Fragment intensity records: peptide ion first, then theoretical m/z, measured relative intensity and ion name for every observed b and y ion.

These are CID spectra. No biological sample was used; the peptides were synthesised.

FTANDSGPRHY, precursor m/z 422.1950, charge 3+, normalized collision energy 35
182.081: 2 y1 | 249.123: 11 b2 | 358.677: 20 y6^2
416.191: 5 y7^2 | 473.723: 4 b9^2 | 508.731: 100 y9^2
542.252: 4 b10^2 | 549.230: 3 b5 | 559.255: 17 y10^2

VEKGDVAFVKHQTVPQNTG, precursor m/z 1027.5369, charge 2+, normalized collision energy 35
516.241: 52 y5 | 529.262: 5 b5 | 615.310: 2 y6
628.330: 6 b6 | 699.367: 4 b7 | 716.357: 1 y7
763.410: 2 y14^2 | 769.920: 3 b14^2 | 844.416: 3 y8
846.436: 5 b8 | 849.434: 4 y16^2 | 882.476: 6 b16^2
913.481: 20 y17^2 | 939.497: 6 b17^2 | 945.504: 13 b9
978.003: 2 y18^2 | 981.475: 22 y9 | 990.021: 11 b18^2
1073.599: 9 b10 | 1109.570: 11 y10 | 1208.638: 8 y11
1210.658: 2 b11 | 1338.716: 7 b12 | 1355.707: 6 y12
1426.744: 10 y13 | 1439.764: 6 b13 | 1525.812: 6 y14
1538.833: 100 b14 | 1697.861: 2 y16

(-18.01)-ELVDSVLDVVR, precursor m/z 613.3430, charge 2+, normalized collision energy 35
175.119: 7 y1 | 274.187: 31 y2 | 324.192: 9 b3
373.256: 18 y3 | 439.219: 34 b4 | 488.283: 65 y4
501.285: 11 y9^2 | 526.251: 16 b5 | 601.367: 100 y5
625.319: 21 b6 | 700.435: 17 y6 | 738.403: 43 b7
787.467: 12 y7 | 853.430: 11 b8 | 902.494: 15 y8
952.499: 37 b9 | 1051.567: 56 b10

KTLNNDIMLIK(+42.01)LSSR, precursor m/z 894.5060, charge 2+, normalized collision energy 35
262.151: 1 y2 | 343.234: 5 b3 | 349.183: 17 y3
457.277: 6 b4 | 462.267: 20 y4 | 465.739: 2 b8^2
522.281: 2 b9^2 | 571.320: 7 b5 | 578.823: 1 b10^2
609.350: 2 y10^2 | 632.373: 88 y5 | 666.371: 4 y11^2
686.347: 47 b6 | 720.418: 5 b12^2 | 723.393: 4 y12^2
745.457: 56 y6 | 763.934: 4 b13^2 | 779.935: 1 y13^2
799.431: 11 b7 | 830.459: 26 y14^2 | 858.541: 71 y7
930.471: 14 b8 | 989.581: 100 y8 | 1043.555: 17 b9
1102.665: 97 y9 | 1156.639: 35 b10 | 1217.692: 39 y10
1326.745: 8 b11 | 1331.735: 37 y11 | 1439.829: 16 b12
1445.778: 36 y12 | 1526.861: 5 b13 | 1558.862: 25 y13
1613.893: 5 b14 | 1659.910: 13 y14

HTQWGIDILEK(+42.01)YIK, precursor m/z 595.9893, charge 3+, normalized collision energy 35
239.114: 2 b2 | 260.197: 13 y2 | 277.130: 1 b4^2
297.186: 1 y4^2 | 305.640: 6 b5^2 | 362.182: 7 b6^2
367.172: 5 b3 | 418.250: 20 y6^2 | 419.696: 8 b7^2
423.260: 21 y3 | 474.792: 15 y7^2 | 476.238: 47 b8^2
532.305: 20 y8^2 | 532.780: 57 b9^2 | 553.252: 17 b4
610.273: 11 b5 | 682.354: 30 b11^2 | 710.398: 5 y11^2
722.408: 64 y5 | 723.357: 34 b6 | 763.886: 75 b12^2
774.427: 1 y12^2 | 820.428: 100 b13^2 | 824.951: 2 y13^2
835.492: 52 y6 | 838.384: 35 b7 | 948.576: 7 y7
951.468: 27 b8 | 1063.603: 11 y8 | 1064.552: 7 b9

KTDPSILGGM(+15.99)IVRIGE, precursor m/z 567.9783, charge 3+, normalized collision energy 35
205.082: 6 y2 | 318.166: 9 y3 | 343.713: 3 y6^2
345.177: 2 b3 | 378.219: 3 b7^2 | 406.729: 3 b8^2
417.231: 7 y7^2 | 435.240: 1 b9^2 | 442.230: 1 b4
445.742: 4 y8^2 | 474.267: 33 y4 | 508.758: 16 b10^2
529.262: 3 b5 | 530.795: 18 y10^2 | 573.336: 16 y5
587.337: 4 y11^2 | 614.834: 36 b12^2 | 630.853: 3 y12^2
642.346: 10 b6 | 679.379: 4 y13^2 | 686.420: 9 y6
692.884: 54 b13^2 | 736.893: 1 y14^2 | 749.427: 54 b14^2
755.430: 8 b7 | 777.937: 100 b15^2 | 787.416: 22 y15^2
812.451: 3 b8 | 833.455: 2 y7 | 869.473: 3 b9
890.476: 3 y8 | 947.498: 5 y9 | 1016.508: 3 b10

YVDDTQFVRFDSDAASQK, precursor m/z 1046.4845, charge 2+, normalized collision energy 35
362.203: 9 y3 | 433.241: 6 y4 | 493.193: 2 b4
504.278: 36 y5 | 594.241: 2 b5 | 619.305: 3 y6
685.839: 2 y12^2 | 706.337: 37 y7 | 722.299: 2 b6
749.868: 3 y13^2 | 794.849: 1 b13^2 | 800.392: 100 y14^2
821.364: 7 y8 | 857.905: 64 y15^2 | 865.886: 2 b15^2
869.368: 3 b7 | 909.402: 3 b16^2 | 915.419: 9 y16^2
964.953: 4 y17^2 | 968.436: 11 b8 | 973.432: 3 b17^2
1124.537: 31 b9 | 1223.601: 7 y11 | 1271.605: 6 b10
1370.670: 8 y12 | 1386.632: 46 b11 | 1473.664: 4 b12
1498.729: 3 y13 | 1588.691: 45 b13 | 1599.776: 2 y14
1659.729: 10 b14 | 1730.766: 18 b15 | 1817.798: 5 b16
1945.856: 3 b17

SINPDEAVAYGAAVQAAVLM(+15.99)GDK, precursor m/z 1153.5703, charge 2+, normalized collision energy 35
466.197: 7 y4 | 527.246: 3 b5 | 579.281: 17 y5
595.316: 5 y12^2 | 656.289: 3 b6 | 678.349: 14 y6
727.326: 3 b7 | 749.386: 16 y7 | 790.411: 3 y16^2
820.423: 24 y8 | 826.394: 9 b8 | 890.451: 3 y18^2
897.431: 7 b9 | 948.482: 47 y9 | 996.491: 41 y20^2
1047.550: 41 y10 | 1053.512: 14 y21^2 | 1060.495: 24 b10
1110.054: 10 y22^2 | 1117.516: 14 b11 | 1118.587: 57 y11
1188.553: 10 b12 | 1189.625: 28 y12 | 1246.646: 100 y13
1259.590: 9 b13 | 1358.659: 26 b14 | 1409.709: 53 y14
1480.746: 60 y15 | 1486.717: 9 b15 | 1557.754: 5 b16
1579.815: 14 y16 | 1628.792: 9 b17 | 1650.852: 9 y17
1727.860: 7 b18 | 1779.895: 2 y18 | 1840.944: 3 b19
1987.979: 3 b20

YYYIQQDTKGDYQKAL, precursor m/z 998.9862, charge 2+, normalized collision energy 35
327.134: 11 b2 | 331.234: 6 y3 | 459.293: 2 y4
490.197: 26 b3 | 602.288: 1 b9^2 | 603.281: 8 b4
622.356: 14 y5 | 630.798: 1 b10^2 | 688.312: 6 b11^2
697.849: 4 y12^2 | 731.340: 11 b5 | 737.383: 2 y6
754.391: 9 y13^2 | 769.844: 2 b12^2 | 794.404: 15 y7
833.873: 7 b13^2 | 835.923: 26 y14^2 | 859.398: 9 b6
897.920: 16 b14^2 | 917.455: 4 y15^2 | 922.499: 8 y8
933.439: 100 b15^2 | 974.425: 15 b7 | 1023.547: 32 y9
1075.473: 7 b8 | 1138.574: 17 y10 | 1203.568: 5 b9
1260.589: 3 b10 | 1266.632: 10 y11 | 1375.616: 32 b11
1394.691: 14 y12 | 1507.775: 7 y13 | 1538.680: 6 b12
1666.738: 16 b13 | 1670.838: 2 y14

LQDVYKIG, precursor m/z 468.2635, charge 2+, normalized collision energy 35
189.123: 6 y2 | 242.150: 40 b2 | 317.218: 6 y3
357.177: 13 b3 | 374.205: 9 b6^2 | 411.721: 12 y7^2
430.747: 31 b7^2 | 456.245: 15 b4 | 480.282: 15 y4
579.350: 13 y5 | 619.309: 10 b5 | 694.377: 100 y6
747.404: 19 b6 | 822.436: 3 y7